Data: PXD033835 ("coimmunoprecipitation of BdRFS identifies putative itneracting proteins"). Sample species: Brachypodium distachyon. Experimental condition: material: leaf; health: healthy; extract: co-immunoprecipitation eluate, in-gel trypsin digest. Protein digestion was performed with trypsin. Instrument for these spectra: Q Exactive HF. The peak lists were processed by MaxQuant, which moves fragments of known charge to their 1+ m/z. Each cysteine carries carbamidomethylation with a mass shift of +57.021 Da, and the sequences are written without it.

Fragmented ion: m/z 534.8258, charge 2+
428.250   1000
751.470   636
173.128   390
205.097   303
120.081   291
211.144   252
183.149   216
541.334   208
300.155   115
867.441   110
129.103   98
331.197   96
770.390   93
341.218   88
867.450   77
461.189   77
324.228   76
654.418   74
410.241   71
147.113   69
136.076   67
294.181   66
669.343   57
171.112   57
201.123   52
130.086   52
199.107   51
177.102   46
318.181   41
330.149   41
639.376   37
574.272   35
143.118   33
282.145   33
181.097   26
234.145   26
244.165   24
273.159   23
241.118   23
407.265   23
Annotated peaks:
120.081: immonium F
129.103: y1-H2O
130.086: y1-NH3
143.118: internal-GL-CO
147.113: y1
171.112: internal-GL
177.102: a2
183.149: internal-LP-CO
205.097: b2
211.144: internal-LP
234.145: y2
282.145: internal-PPS
318.181: b3
324.228: internal-LPL
331.197: y3
410.241: y4-H2O
428.250: y4
541.334: y5
654.418: y6
751.470: y7
Ranked matches:
1. FGLPLLPPSK | 0.99
Precursor error: -0.8 ppm; Intensity explained: 71%; Cleavages seen: 8 of 9; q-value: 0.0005; Residues whose order the peaks leave open: F1-G2